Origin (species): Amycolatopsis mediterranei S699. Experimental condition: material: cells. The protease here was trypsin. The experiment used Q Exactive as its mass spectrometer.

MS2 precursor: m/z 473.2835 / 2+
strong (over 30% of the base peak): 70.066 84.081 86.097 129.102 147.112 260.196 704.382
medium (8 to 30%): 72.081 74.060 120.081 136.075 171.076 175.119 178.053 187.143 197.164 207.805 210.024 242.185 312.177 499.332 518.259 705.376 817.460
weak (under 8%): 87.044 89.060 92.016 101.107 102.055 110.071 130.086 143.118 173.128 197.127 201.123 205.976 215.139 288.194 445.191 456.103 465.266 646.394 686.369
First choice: KLTLDDLK
ID confidence: very strong, 98%
Alternative assignments: none
Modified residues: none
Chemical formula: C42H76N10O14
Matched intensity: 54%
Cleavages seen: 4 of 7
Protein: Pyruvate dehydrogenase E1 component (aceE, A0A9R0NTZ8)
Position in protein: 437-444
Neutral mass: 944.552 Da
Residues the ladder does not order: T3-D6
Fragment matches: Imm-T (74.060), Imm-K-NH3 (84.081), Imm-L/I (86.097), a1 (101.107), y1-H2O (129.102), y1-NH3 (130.086), y1 (147.112), b2 (242.185), y2 (260.196), internal-TLDD (445.191), b6 (686.369), y6 (704.382), y7 (817.460)